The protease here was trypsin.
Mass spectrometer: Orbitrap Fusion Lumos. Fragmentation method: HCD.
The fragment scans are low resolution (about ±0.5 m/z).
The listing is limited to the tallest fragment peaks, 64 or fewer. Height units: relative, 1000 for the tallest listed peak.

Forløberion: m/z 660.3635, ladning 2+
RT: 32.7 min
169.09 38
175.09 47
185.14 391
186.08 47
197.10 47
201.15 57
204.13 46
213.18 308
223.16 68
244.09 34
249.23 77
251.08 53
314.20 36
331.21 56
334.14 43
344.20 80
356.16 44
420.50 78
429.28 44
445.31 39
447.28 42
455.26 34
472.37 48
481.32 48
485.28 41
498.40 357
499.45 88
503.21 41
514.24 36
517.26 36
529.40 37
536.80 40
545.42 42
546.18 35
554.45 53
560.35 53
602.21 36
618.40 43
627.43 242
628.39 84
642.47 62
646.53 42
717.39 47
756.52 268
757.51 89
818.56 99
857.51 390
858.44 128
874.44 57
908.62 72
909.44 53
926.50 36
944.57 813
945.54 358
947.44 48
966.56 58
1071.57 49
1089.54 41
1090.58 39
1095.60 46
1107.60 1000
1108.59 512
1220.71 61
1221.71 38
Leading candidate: VLYSTEEPIIR
Certainty: 99%
PTMs: none; Share of listed intensity explained: 73%; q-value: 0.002; Order not fixed by the main ion series: P8-I10
Explained peaks: 175.09 -> y1, 185.14 -> a2, 213.18 -> b2, 314.20 -> y5²⁺, 429.28 -> y7²⁺, 445.31 -> b4-H2O, 481.32 -> y4-NH3, 498.40 -> y4, 499.45 -> y4 13C, 554.45 -> y9²⁺, 627.43 -> y5, 628.39 -> y5 13C, 756.52 -> y6, 757.51 -> y6 13C, 857.51 -> y7, 858.44 -> y7 13C, 926.50 -> y8-H2O, 944.57 -> y8, 945.54 -> y8 13C, 1089.54 -> y9-H2O, 1107.60 -> y9, 1108.59 -> y9 13C, 1220.71 -> y10, 1221.71 -> y10 13C